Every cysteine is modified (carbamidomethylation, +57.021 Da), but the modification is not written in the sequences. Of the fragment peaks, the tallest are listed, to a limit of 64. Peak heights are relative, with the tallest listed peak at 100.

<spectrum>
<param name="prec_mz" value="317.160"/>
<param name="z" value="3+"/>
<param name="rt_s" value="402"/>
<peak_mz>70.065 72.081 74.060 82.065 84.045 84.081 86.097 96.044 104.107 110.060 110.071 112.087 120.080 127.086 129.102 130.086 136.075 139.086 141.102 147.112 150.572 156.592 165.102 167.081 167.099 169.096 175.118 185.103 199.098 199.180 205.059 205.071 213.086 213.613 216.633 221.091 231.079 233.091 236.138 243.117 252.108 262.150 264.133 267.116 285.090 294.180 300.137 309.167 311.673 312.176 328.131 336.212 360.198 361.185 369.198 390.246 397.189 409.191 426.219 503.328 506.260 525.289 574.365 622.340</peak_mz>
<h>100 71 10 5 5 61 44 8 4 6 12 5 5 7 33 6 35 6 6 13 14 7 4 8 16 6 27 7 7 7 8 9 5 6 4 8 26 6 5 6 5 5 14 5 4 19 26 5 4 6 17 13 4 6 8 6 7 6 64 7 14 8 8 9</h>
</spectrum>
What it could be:
  [Delta:H(2)C(2)]-M[Oxidation]GPPVGGHR (prob. 0.80)
Fragment ions:
70.065: immonium P
72.081: immonium V
110.071: immonium H
112.087: immonium R-NH3
156.592: y2++
167.081: b2-CH4SO+
175.118: y1+
185.103: y3++
213.613: y4++
231.079: b2+
252.108: internal-GGH
264.133: b3-CH4SO+
294.180: internal-PPV
300.137: a3+
311.673: y6++
312.176: y2+
328.131: b3+
360.198: y7++
361.185: b4-CH4SO+
369.198: y3+
409.191: y4-NH3+
426.219: y4+
525.289: y5+
622.340: y6+

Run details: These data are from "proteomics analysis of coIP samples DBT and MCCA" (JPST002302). The sample was taken from Mus musculus. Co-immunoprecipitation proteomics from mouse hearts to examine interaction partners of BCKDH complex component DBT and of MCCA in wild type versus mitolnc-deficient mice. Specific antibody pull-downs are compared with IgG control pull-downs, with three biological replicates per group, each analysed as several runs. Conditions of this sample: genotype: wild type; treatment: anti-MCCA antibody pull-down. The digesting enzyme was trypsin. Instrument: Q Exactive, HCD.